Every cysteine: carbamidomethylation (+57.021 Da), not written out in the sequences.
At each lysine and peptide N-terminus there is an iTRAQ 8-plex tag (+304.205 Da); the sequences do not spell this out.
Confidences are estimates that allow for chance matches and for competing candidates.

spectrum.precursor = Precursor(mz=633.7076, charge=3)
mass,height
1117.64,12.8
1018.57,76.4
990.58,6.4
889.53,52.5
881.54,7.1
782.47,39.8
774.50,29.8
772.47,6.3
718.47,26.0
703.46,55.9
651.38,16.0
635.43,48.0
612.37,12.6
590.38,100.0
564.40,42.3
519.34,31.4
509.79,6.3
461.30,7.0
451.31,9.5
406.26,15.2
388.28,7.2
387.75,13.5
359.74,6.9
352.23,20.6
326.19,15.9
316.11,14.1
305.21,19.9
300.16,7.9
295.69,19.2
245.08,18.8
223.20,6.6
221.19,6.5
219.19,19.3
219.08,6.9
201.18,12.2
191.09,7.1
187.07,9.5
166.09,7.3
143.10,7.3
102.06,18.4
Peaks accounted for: y2 +KL 564.40 | y3 +A 635.43 | y4 +M[Oxidation] 782.47 | y5 +V 881.54 | b1 +T 406.26 | b2 +I 519.34 | b3 +A 590.38 | b4 +I 703.46 | b5 +A 774.50 | b6 +D 889.53 | b7 +E 1018.57 | b8 +V 1117.64 | y4-CH4SO 718.47 | a7 990.58 | parent-CH4SO+++ 612.37 | int(AD) 187.07 | int(M[Oxidation]A-CO) 191.09 | int(M[Oxidation]A) 219.08 | int(DE) 245.08 | int(IAD) 300.16 | int(ADE) 316.11 | int(M[Oxidation]AK) 651.38 | imm. E 102.06 | tag ion 305.21
Sequence: TIAIADEVM[Oxidation]AKL
Assignment confidence: very strong, 99%
PTMs: oxidation on M9
Calculated mass: 1898.1008 Da
Precursor mass error: +0.1 ppm
Explained intensity: 80%
Cleavages seen: 10 of 11
Protein match: glutamate-1-semialdehyde 2,1-aminomutase (PTTT1_LOCUS9835, A0A8J9S1V9)
Residues: 401-412
Species: Phaeodactylum tricornutum
Neutral mass: 1898.101 Da
Residues whose order the peaks leave open: K11-L12

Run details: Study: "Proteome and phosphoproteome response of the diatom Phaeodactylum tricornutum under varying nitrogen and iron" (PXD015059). Sample source (organism): Phaeodactylum tricornutum. Recorded for this sample: material: cells. For digestion, trypsin was used. Instrument = LTQ Orbitrap Velos.